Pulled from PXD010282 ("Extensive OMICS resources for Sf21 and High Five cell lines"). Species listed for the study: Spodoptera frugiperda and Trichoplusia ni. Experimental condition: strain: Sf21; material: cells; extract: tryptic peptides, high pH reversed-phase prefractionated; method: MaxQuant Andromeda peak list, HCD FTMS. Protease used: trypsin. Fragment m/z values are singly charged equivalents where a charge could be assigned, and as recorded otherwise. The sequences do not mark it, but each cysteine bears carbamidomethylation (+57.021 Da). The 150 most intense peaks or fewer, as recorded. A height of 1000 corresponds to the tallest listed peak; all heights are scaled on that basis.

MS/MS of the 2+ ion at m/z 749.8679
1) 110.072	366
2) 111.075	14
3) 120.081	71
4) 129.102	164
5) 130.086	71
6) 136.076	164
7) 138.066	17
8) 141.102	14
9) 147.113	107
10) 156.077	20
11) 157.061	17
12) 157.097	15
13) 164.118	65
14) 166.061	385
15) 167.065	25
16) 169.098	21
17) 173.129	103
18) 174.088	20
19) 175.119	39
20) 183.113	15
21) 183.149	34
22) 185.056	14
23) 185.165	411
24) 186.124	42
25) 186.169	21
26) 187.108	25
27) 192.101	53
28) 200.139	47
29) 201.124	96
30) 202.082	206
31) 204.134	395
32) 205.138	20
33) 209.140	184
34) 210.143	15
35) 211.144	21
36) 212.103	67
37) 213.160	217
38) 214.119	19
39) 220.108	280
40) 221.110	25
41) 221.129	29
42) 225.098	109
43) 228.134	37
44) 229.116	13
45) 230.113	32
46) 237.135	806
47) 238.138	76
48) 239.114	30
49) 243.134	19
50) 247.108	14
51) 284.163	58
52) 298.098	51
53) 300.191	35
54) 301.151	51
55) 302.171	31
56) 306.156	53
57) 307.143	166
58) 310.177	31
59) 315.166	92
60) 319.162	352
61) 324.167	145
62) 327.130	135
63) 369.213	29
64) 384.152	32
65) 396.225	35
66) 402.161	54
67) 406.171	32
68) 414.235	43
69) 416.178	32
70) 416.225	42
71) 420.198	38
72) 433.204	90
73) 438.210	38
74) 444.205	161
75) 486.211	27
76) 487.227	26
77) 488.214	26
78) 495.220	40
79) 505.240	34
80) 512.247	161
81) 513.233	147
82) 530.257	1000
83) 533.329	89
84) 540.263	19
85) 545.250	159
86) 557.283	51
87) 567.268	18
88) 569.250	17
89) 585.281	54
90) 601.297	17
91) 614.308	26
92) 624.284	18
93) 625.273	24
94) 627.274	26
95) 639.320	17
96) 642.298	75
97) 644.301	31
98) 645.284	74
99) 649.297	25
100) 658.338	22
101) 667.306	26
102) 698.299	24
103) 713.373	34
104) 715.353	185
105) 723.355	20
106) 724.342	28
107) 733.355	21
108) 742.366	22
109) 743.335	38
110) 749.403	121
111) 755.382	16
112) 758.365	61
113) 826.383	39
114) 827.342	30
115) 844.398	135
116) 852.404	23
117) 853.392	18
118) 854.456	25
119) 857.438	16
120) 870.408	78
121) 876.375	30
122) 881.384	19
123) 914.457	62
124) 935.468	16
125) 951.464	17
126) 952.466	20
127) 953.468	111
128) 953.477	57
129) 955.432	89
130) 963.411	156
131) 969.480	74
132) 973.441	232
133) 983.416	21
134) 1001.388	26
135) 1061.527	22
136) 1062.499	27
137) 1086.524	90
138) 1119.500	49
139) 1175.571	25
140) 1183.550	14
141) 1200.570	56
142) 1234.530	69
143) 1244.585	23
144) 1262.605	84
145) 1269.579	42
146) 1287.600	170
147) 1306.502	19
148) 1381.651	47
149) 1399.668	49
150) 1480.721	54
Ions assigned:
imm H	110.072
imm H M+1	111.075
imm F	120.081
y1-H2O	129.102
y1-NH3	130.086
y1	147.113
int GV	157.097
int SN-CO	174.088
int VL-CO	185.165
y2-H2O	186.124
int VL-CO M+1	186.169
y2-NH3	187.108
int SN	202.082
y2	204.134
y2 M+1	205.138
a2	209.140
a2 M+1	210.143
int PN	212.103
int VL	213.160
int HS	225.098
b2	237.135
b2 M+1	238.138
y3-H2O	301.151
b3-H2O	306.156
y3	319.162
b3	324.167
int DPN	327.130
int PNN(+0.98)G	384.152
int SNFG	406.171
y4-NH3	416.178
b4-H2O	420.198
y4	433.204
b4	438.210
int HSNF	486.211
y5-NH3	513.233
y5	530.257
a5	557.283
b5-H2O	567.268
b5	585.281
a6	614.308
b6-H2O	624.284
b6-NH3	625.273
y6-H2O	627.274
b6	642.298
y6	645.284
b7-H2O	723.355
b7-NH3	724.342
y7	758.365
b8	854.456
y8	857.438
y9	914.457
b9-H2O	951.464
b9-H2O M+1	952.466
b9	969.480
y10	1061.527
y11	1175.571
y12-H2O	1244.585
y12	1262.605
y13-H2O	1381.651
y13	1399.668
Proposed peptide: VHSNFGVLDPNN(+0.98)GK
Reliability: 0.99
Modified residues: deamidation on N12
Explained intensity: 55%
Cleavages seen: 13 of 13
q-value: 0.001